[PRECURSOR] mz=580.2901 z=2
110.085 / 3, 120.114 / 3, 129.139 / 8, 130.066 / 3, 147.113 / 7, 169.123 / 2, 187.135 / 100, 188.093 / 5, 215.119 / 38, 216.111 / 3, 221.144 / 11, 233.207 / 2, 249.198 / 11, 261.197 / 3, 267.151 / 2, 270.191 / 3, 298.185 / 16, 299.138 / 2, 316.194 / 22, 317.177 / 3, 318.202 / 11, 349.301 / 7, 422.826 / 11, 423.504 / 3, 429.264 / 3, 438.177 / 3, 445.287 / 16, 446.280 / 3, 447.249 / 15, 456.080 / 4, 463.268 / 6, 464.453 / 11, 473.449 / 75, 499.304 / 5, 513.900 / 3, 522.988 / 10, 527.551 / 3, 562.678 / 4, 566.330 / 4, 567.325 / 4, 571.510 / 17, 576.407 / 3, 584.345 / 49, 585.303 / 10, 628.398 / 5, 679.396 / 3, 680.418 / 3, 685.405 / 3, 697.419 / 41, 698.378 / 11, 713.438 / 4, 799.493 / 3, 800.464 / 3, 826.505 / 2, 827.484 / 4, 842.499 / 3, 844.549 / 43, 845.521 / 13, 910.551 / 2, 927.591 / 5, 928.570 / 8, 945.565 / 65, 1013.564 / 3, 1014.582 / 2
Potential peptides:
1. DVTFIHEGNK | 0.60
Neutral mass: 1158.566 Da
Peak annotations: {"147.113": "y(1)"}

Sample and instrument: Experimental condition: run type: standard. The spectra were recorded with HCD fragmentation. Source: synthetic peptides.